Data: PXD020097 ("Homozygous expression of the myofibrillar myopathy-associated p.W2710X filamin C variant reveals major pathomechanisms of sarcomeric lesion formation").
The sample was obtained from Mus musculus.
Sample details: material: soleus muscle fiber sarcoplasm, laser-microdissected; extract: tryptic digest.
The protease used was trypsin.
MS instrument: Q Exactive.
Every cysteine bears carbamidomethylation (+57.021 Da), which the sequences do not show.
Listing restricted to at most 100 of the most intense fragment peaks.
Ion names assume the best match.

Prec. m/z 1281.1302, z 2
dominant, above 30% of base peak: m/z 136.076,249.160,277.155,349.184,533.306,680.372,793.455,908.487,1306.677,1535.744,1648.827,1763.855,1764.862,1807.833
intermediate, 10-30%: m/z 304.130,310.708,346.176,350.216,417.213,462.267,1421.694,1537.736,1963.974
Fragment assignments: 136.076: imm Y, 249.160: a2, 277.155: b2, 349.184: y3, 462.267: y4, 533.306: y5, 680.372: y6, 793.455: y7, 908.487: y8, 1306.677: y12, 1421.694: y13, 1535.744: y14, 1648.827: y15, 1763.855: y16, 1764.862: y16 M+1, 1963.974: y18
Peptide matches:
1) YLYSASIDLNDGNVQDIFALSSR	99%
Monoisotopic mass: 2560.2445 Da
Precursor error: +0.5 ppm
Matched intensity: 85%
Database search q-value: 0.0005
Protein: Kelch-like protein 41 (Klhl41, A2AUC9)
Location: 90-112
Order taken from the database: Y1-L2, Y3-A5, S6-I7, G12-Q15, S21-R23